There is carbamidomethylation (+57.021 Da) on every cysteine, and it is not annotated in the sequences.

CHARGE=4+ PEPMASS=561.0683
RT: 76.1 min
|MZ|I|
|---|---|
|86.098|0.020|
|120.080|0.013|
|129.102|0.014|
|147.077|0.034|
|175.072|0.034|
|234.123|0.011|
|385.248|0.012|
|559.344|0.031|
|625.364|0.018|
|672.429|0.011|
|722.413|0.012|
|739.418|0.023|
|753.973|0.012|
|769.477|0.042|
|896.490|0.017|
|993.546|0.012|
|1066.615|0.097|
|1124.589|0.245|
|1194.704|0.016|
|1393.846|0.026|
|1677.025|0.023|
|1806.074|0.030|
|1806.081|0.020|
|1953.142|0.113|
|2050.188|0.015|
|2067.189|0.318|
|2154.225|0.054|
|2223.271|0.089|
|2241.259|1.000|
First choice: SSNFEGLIAKKPEAPIEIAVK [0.99]
Mods: none; Theoretical neutral mass: 2240.2416 Da; Mass error: +1.1 ppm; Explained intensity: 81%; Bond coverage: 12 of 20; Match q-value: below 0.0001; From protein: Large ribosomal subunit protein uL13 (rplM, C3K6E1); Position in protein: 86-106
Annotation:
2241.26  p
2067.19  y19
1953.14  y18
1066.62  y10
2154.23  y20
769.48  y7
175.07  b2
147.08  a2
559.34  y5
1806.07  y17
1393.85  y13
1677.03  y16
86.10  imm. L/I
1194.70  y11
2050.19  y19-NH3
129.10  y1-H2O
120.08  imm. F
385.25  y7++
753.97  y14++
672.43  y6

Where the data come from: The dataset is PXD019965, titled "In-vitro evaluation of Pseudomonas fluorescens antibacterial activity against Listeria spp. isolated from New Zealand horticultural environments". The sample under study is from Pseudomonas fluorescens. Recorded for this sample: material: cells; medium: BHI broth; time: 24 h growth; extract: whole-cell lysate, tryptic digest. Digestion protease: trypsin. The instrument was TripleTOF 6600.